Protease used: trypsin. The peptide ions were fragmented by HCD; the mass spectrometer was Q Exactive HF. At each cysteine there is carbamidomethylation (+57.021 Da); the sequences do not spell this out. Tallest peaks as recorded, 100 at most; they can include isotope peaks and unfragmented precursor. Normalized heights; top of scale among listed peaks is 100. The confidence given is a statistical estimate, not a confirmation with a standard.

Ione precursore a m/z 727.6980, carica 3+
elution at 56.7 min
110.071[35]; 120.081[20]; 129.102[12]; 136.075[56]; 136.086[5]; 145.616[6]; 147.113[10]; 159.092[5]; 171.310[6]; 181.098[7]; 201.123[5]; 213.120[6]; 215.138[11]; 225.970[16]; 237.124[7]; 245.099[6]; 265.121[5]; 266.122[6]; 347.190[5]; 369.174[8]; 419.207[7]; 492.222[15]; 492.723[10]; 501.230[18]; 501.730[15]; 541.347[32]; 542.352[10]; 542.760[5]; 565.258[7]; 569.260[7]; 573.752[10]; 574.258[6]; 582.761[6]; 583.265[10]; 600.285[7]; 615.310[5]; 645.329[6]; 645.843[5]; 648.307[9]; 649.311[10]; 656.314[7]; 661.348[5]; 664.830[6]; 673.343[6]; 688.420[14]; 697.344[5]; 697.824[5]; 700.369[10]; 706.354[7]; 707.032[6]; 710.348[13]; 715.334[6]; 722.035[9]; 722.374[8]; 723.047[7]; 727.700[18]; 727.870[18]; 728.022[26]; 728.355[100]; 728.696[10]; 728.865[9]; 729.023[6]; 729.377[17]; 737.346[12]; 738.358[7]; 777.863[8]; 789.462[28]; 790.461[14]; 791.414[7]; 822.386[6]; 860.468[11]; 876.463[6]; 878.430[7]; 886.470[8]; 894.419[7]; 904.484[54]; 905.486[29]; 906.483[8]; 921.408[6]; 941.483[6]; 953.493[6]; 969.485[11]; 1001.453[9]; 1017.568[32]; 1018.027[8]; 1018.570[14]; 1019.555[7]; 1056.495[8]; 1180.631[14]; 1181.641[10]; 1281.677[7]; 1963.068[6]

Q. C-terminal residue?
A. Leucine or isoleucine (L/I).

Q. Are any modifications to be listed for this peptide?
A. Yes. Mods: oxidation on M1.

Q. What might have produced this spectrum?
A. M[Oxidation]PNQLHYTYLDTFGRPVL [highly likely]

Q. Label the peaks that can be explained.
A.
541.347: y5+
688.420: y6+
789.462: y7+
904.484: y8+
1017.568: y9+
1180.631: y10+
1281.677: y11+
791.414: y13++
245.099: b2+
600.285: b5+
737.346: b6+
369.174: b6++
1001.453: b8+
501.230: b8++
582.761: b9++
886.470: y8-H2O+
181.098: b2-CH4SO+
583.265: b5-NH3+
673.343: b6-CH4SO+
492.222: b8-H2O++
573.752: b9-H2O++
722.035: prec-NH3+++
727.700: prec+++
237.124: YT-CO internal
265.121: YT internal
110.071: imm H
120.081: imm F
136.075: imm Y
492.723: b8-H2O++ isotope
501.730: b8++ isotope
542.352: y5+ isotope
574.258: b9-H2O++ isotope
722.374: prec-NH3+++ isotope
790.461: y7+ isotope
905.486: y8+ isotope
906.483: y8+ 2nd isotope
1018.570: y9+ isotope
1181.641: y10+ isotope